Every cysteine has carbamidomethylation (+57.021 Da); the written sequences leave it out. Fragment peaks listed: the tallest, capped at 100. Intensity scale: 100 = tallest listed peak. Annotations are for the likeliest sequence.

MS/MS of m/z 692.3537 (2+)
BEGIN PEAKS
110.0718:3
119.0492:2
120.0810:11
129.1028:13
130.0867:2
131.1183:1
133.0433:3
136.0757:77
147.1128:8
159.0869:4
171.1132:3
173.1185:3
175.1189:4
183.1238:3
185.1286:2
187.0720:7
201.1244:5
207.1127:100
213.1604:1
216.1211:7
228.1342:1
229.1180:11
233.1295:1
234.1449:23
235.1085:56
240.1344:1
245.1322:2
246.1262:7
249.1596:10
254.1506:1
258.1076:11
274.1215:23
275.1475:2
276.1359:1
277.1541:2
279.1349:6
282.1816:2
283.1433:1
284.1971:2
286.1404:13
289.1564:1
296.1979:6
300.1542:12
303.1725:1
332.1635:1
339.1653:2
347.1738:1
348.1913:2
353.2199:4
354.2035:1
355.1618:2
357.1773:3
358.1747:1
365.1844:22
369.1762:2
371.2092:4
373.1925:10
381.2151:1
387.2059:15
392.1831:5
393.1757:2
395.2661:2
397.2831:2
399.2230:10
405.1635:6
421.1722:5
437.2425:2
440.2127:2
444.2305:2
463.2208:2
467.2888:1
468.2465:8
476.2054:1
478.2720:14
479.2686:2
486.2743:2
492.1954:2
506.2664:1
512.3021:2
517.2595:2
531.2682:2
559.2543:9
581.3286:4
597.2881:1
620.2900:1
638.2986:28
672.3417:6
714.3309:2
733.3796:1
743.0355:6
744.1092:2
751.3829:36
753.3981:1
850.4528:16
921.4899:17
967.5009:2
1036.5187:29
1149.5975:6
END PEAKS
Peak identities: y1-18 = 129.1028; y1-17 = 130.0867; imm. C(cam) = 133.0433; imm. Y = 136.0757; y1 = 147.1128; AV internal = 171.1132; DA internal = 187.0720; ID-28 internal = 201.1244; a2 = 207.1127; VL internal = 213.1604; ID internal = 229.1180; y2 = 234.1449; b2 = 235.1085; LM internal = 245.1322; LC-28 internal = 246.1262; YI-28 internal = 249.1596; LC internal = 274.1215; YI internal = 277.1541; AVL internal = 284.1971; DAV internal = 286.1404; IDA internal = 300.1542; LMS internal = 332.1635; y3-18 = 347.1738; b3 = 348.1913; y3 = 365.1844; VLC internal = 373.1925; LCL internal = 387.2059; YID internal = 392.1831; IDAV internal = 399.2230; CLM internal = 405.1635; AVLC internal = 444.2305; b4 = 463.2208; y4 = 478.2720; VLCL internal = 486.2743; CLMS internal = 492.1954; y5-18 = 620.2900; y5 = 638.2986; y6-18 = 733.3796; y6 = 751.3829; y7 = 850.4528; y8 = 921.4899; y9 = 1036.5187; y10 = 1149.5975
Possible identities:
  AYIDAVLCLMSK	confident, 99%
Chemical formula: C61H102N14O18S2
Calculated monoisotopic mass: 1382.6938 Da
Intensity explained: 79%
Bonds covered: 10 of 11
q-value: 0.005
Measured neutral mass: 1382.693 Da
Order not fixed by the main ion series: A1-Y2

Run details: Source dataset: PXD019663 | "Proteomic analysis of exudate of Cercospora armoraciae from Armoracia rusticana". Organism: Cercospora armoraciae. Recorded for this sample: material: hyphal exudate droplets; medium: potato dextrose agar; time: 20 days growth. enzyme=trypsin. Data acquired on Orbitrap Fusion Lumos.